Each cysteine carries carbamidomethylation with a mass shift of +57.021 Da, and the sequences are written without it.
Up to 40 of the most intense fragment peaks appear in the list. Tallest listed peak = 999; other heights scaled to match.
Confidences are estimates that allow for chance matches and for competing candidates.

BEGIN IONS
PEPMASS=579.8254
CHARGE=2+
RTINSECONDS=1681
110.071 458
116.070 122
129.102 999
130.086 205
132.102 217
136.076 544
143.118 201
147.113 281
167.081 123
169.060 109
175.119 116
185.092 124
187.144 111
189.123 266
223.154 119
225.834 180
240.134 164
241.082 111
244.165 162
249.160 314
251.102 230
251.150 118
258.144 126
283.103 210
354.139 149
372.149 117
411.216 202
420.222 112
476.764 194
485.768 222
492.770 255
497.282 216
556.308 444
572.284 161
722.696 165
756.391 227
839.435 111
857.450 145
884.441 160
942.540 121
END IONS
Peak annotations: 132.102 (y1 +L) | 189.123 (y2 +G) | 497.282 (b4) | 857.450 (b8) | 485.768 (b9^2+ +L) | 492.770 (y10-18^2+) | 839.435 (b8-18) | 420.222 (b8-18^2+) | 476.764 (b9-18^2+)
Peptide matches:
1. RKPDGTTTLGL (prob. 99%)
Mods: none
Chemical formula: C49H87N15O17
Error: -3.6 ppm
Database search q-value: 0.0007
Source protein: Bromodomain-containing protein 7 (BRD7, Q9NPI1)
Measured neutral mass: 1157.636 Da
Peptide ends: one end was not made by the enzyme
Residues whose order the peaks leave open: R1-D4, G5-T8

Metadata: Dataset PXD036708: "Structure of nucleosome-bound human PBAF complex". Organism of origin: Homo sapiens. The sample: strain: Expi293F; material: purified recombinant PBAF complex bound to acetylated nucleosome; treatment: DSS cross-linking with ADP-BeF3. Digestion enzyme: trypsin. Spectra from Q Exactive, fragmentation method HCD.